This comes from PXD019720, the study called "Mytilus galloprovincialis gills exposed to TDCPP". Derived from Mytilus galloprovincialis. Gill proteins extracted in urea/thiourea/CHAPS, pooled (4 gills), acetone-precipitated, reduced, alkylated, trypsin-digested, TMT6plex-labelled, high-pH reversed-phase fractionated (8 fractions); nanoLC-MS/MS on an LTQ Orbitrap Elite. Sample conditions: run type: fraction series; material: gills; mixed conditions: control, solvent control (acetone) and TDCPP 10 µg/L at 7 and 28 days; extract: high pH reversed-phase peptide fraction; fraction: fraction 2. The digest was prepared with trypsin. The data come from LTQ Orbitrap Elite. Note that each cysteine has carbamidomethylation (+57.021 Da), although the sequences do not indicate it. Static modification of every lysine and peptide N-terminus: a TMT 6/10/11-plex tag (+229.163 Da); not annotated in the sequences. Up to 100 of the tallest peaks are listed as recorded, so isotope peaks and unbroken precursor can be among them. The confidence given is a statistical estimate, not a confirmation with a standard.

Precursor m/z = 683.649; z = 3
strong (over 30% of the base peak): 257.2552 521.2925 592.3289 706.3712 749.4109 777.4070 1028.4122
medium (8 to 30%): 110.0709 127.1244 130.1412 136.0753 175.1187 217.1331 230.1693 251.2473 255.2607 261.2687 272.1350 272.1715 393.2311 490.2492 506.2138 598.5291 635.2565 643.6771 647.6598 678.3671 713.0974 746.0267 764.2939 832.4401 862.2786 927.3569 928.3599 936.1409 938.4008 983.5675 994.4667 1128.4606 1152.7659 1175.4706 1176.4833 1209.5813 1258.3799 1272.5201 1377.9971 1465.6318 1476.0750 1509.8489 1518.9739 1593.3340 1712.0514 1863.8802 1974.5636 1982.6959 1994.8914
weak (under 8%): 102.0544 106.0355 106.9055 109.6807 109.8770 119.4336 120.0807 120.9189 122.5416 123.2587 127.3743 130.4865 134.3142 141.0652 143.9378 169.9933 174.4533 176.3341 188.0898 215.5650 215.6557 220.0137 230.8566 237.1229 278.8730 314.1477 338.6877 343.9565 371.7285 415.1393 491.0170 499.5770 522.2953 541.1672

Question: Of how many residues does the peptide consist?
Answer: Its length is 15 residues.

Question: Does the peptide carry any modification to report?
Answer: No modification to report.

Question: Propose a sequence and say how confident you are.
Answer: YQANAPFTYEEGCNR (99%)

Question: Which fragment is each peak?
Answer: [(175.12, "y1 +R"), (506.21, "y4 +GCN"), (635.26, "y5 +E"), (764.29, "y6 +E"), (927.36, "y7 +Y"), (1028.41, "y8 +T"), (1175.47, "y9 +F"), (1272.52, "y10 +P"), (393.23, "b1 +Y"), (521.29, "b2 +Q"), (592.33, "b3 +A"), (706.37, "b4 +N"), (777.41, "b5 +A"), (272.14, "y2-NH3"), (749.41, "a5"), (314.15, "QAN internal"), (102.05, "Imm-E"), (120.08, "Imm-F"), (136.08, "Imm-Y"), (230.17, "cleaved tag"), (127.12, "tag reporter"), (130.14, "tag reporter"), (522.30, "b2 isotope"), (928.36, "y7 isotope"), (1176.48, "y9 isotope")]

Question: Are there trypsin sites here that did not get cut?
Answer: None present.